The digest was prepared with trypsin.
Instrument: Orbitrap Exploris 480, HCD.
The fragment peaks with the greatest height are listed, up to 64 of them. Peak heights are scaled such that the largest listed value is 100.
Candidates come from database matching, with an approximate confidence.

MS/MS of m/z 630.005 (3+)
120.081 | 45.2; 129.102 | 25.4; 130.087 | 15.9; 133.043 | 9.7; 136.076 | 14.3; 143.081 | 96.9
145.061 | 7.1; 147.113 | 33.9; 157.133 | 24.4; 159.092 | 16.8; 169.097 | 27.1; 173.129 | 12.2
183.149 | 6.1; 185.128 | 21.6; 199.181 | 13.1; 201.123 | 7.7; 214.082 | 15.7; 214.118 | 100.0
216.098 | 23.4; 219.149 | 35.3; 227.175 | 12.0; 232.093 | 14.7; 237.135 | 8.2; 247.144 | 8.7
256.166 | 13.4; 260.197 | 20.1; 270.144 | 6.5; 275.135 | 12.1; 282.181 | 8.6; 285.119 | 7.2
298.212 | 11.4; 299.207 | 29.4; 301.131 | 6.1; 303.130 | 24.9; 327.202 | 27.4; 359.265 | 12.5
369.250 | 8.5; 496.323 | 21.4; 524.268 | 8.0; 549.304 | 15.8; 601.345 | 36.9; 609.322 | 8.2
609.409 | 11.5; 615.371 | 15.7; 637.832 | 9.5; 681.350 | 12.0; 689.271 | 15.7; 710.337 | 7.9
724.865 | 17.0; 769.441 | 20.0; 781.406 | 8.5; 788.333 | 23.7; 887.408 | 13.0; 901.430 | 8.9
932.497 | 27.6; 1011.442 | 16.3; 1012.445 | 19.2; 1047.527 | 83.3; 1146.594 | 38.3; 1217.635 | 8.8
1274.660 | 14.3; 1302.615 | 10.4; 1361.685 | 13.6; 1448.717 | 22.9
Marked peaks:
* 129.102 = y1-H2O
* 130.087 = y1-NH3
* 133.043 = C(cam) immonium
* 136.076 = Y immonium
* 143.081 = b2
* 145.061 = internal SG
* 147.113 = y1
* 157.133 = internal AL-CO
* 173.129 = internal LS-CO
* 185.128 = internal AL
* 199.181 = internal LL-CO
* 201.123 = internal LS
* 214.082 = internal SSG-H2O
* 214.118 = b3
* 216.098 = internal SGA
* 227.175 = internal LL
* 232.093 = internal SSG
* 237.135 = internal HV
* 256.166 = internal AAL
* 260.197 = y2
* 298.212 = internal ALL
* 299.207 = a4
* 303.130 = internal SSGA
* 327.202 = b4
* 359.265 = y3
* 369.250 = internal AALL
* 496.323 = y4
* 524.268 = y8 2+
* 609.322 = y10 2+
* 609.409 = y5
* 637.832 = y11 2+
* 681.350 = y12 2+
* 724.865 = y13 2+
* 769.441 = y6
* 781.406 = y14 2+
* 932.497 = y7
* 1047.527 = y8
* 1146.594 = y9
* 1217.635 = y10
* 1274.660 = y11
* 1361.685 = y12
* 1448.717 = y13
Candidate: AAALLSSGAVDYC[Carbamidomethyl]LHVLK
Posterior probability: 99%
Modifications: carbamidomethylation on C13
Formula: C84H138N22O25S
Matched intensity: 72%
Bonds covered: 16 of 17
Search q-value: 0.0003
Termini: one end was not made by the enzyme